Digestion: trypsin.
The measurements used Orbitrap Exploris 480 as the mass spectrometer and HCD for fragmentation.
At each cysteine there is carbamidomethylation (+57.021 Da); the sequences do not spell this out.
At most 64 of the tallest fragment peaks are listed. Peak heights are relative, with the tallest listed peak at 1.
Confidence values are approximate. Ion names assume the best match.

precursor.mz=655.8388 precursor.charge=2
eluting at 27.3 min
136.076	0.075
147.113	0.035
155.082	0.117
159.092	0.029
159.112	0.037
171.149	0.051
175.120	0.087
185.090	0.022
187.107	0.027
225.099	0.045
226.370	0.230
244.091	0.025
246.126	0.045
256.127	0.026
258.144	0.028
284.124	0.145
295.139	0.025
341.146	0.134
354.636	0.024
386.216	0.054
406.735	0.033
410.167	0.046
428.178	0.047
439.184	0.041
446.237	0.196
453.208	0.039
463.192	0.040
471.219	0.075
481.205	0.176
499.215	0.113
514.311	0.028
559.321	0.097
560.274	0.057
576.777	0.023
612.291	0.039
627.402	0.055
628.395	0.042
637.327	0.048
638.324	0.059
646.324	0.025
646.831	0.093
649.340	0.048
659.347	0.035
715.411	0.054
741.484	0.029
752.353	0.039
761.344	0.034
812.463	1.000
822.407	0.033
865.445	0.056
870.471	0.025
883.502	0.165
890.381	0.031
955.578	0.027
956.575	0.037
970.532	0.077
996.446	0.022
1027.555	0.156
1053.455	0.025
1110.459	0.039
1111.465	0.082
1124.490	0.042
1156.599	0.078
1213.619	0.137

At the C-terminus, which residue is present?
Arginine (R).

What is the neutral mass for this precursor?
Neutral mass = 2 × (m/z − 1.00728) = 1309.663 Da.

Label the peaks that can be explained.
mz,ion
175.12,y1+ +R
446.24,y4+ +PSS
559.32,y5+ +L
715.41,y7+ +GV
812.46,y8+ +P
406.74,y8++
883.50,y9+ +A
970.53,y10+ +S
1027.56,y11+ +G
1156.60,y12+ +E
1213.62,y13+ +G
155.08,b2+ +PG
284.12,b3+ +E
341.15,b4+ +G
428.18,b5+ +S
499.22,b6+ +A
752.35,b9+ +PGV
865.45,b10+ +L
410.17,b5-H2O+
481.21,b6-H2O+
256.13,a3+
471.22,a6+
646.83,parent-H2O++
185.09,PS internal
244.09,GEG internal

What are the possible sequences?
PGEGSAPGVLPSSR (very strong, 99%)

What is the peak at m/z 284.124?
The ion b3+ gives the peak at m/z 284.124; it corresponds to the first 3 residues (PGE), charge 1+.

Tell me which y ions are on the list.
y1, y4, y5, y7, y8, y9, y10, y11, y12 and y13.

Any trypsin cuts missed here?
No missed sites.

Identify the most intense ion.
The signal at m/z 812.463 corresponds to y8+, namely the last 8 residues (PGVLPSSR), charge 1+.